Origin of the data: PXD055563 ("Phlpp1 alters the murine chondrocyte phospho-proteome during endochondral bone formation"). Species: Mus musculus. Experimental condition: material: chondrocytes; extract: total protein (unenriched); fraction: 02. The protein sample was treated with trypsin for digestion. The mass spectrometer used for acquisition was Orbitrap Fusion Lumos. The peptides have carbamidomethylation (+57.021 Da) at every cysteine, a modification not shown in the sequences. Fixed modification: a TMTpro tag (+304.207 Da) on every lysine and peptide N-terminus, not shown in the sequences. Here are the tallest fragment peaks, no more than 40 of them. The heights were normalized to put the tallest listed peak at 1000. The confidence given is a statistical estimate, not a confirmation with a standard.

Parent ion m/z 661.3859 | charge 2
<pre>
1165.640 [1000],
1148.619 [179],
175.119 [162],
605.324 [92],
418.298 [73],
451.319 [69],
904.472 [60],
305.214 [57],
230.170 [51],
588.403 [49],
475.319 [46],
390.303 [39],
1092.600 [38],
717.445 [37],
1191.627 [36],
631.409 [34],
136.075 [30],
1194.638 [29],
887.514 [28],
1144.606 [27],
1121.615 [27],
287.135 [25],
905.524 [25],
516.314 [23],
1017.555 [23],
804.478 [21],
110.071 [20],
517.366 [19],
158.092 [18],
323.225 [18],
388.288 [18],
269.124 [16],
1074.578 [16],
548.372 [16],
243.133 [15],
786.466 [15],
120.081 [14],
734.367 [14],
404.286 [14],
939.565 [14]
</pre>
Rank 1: LGIESTLER
Estimated confidence: very high
Also possible: nothing close
Share of listed intensity explained: 30% | Protein match: Eukaryotic translation initiation factor 4 gamma 1 (Eif4g1, Q6NZJ6) | Location: 1281-1289 | Residues the ladder does not order: L7-E8
Fragment ions: 158.092 (y1-NH3); 175.119 (y1); 287.135 (y2-NH3); 305.214 (tag ion); 390.303 (a1); 418.298 (b1); 475.319 (b2); 588.403 (b3); 605.324 (y5); 717.445 (b4); 734.367 (y6); 786.466 (b5-H2O); 804.478 (b5); 887.514 (b6-H2O); 904.472 (y8); 905.524 (b6)